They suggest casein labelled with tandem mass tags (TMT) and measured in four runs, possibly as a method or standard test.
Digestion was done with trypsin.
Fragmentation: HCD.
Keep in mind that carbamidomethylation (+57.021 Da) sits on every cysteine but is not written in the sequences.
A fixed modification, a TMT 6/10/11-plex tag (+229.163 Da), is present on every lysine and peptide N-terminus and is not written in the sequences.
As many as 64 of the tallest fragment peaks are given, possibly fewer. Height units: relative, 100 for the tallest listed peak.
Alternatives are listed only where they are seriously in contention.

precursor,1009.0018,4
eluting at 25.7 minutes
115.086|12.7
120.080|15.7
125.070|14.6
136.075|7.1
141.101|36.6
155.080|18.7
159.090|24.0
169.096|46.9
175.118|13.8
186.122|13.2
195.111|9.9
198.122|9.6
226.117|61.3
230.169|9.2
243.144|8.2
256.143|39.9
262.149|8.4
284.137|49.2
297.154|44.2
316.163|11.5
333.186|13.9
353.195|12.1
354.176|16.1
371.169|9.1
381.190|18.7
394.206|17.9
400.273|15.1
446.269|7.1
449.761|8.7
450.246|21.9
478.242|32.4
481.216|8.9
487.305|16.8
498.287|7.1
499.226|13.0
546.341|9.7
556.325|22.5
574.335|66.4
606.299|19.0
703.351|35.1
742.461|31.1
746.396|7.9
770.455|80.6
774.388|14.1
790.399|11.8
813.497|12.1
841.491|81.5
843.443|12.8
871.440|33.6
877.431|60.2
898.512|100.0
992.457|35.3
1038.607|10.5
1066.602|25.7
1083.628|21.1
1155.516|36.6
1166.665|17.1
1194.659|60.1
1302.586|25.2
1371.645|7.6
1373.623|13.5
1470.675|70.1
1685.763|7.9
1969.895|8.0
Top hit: GISSPVAGPAQPPPWPQPAPWSQPAFYDSSEQIASR
Estimated probability: 90%
Alternative assignments: GISSPVAGPAQPPPWPQPAPWSQPAFYDSSQEIASR (prob. 10%)
Modifications: only the fixed ones | Chemical formula: C182[13C]4H271N46[15N]O54 | Theoretical neutral mass: 4032.0009 Da | Mass error: -5.7 ppm | Bond coverage: 21 of 35 | Observed mass: 4031.978 Da
Assigned peaks (top candidate):
115.086|12.7 "?"
120.080|15.7 "immonium F"
125.070|14.6 "?"
136.075|7.1 "immonium Y"
141.101|36.6 "internal PA-CO"
155.080|18.7 "internal GP"
159.090|24.0 "immonium W"
169.096|46.9 "internal PA"
175.118|13.8 "y1"
186.122|13.2 "?"
195.111|9.9 "internal PP"
198.122|9.6 "internal QP-CO"
226.117|61.3 "internal QP"
230.169|9.2 "tag ion"
243.144|8.2 "?"
256.143|39.9 "internal PW-CO"
262.149|8.4 "y2"
284.137|49.2 "internal PW"
297.154|44.2 "internal PAQ"
316.163|11.5 "internal PAF"
333.186|13.9 "y3"
353.195|12.1 "?"
354.176|16.1 "internal GPAQ"
371.169|9.1 "internal PWS"
381.190|18.7 "internal PPW"
394.206|17.9 "internal PAQP"
400.273|15.1 "b2"
446.269|7.1 "y4"
449.761|8.7 "?"
450.246|21.9 "?"
478.242|32.4 "internal PPPW"
481.216|8.9 "?"
487.305|16.8 "b3"
498.287|7.1 "?"
499.226|13.0 "internal PWSQ"
546.341|9.7 "a4"
556.325|22.5 "b4-H2O"
574.335|66.4 "b4"
606.299|19.0 "internal PPWPQ"
703.351|35.1 "internal PPPWPQ"
742.461|31.1 "a6"
746.396|7.9 "?"
770.455|80.6 "b6"
774.388|14.1 "?"
790.399|11.8 "y7"
813.497|12.1 "a7"
841.491|81.5 "b7"
843.443|12.8 "?"
871.440|33.6 "?"
877.431|60.2 "y8"
898.512|100.0 "b8"
992.457|35.3 "y9"
1038.607|10.5 "a10"
1066.602|25.7 "b10"
1083.628|21.1 "?"
1155.516|36.6 "y10"
1166.665|17.1 "a11"
1194.659|60.1 "b11"
1302.586|25.2 "y11"
1371.645|7.6 "y24^2+"
1373.623|13.5 "y12"
1470.675|70.1 "y13"
1685.763|7.9 "y15"
1969.895|8.0 "?"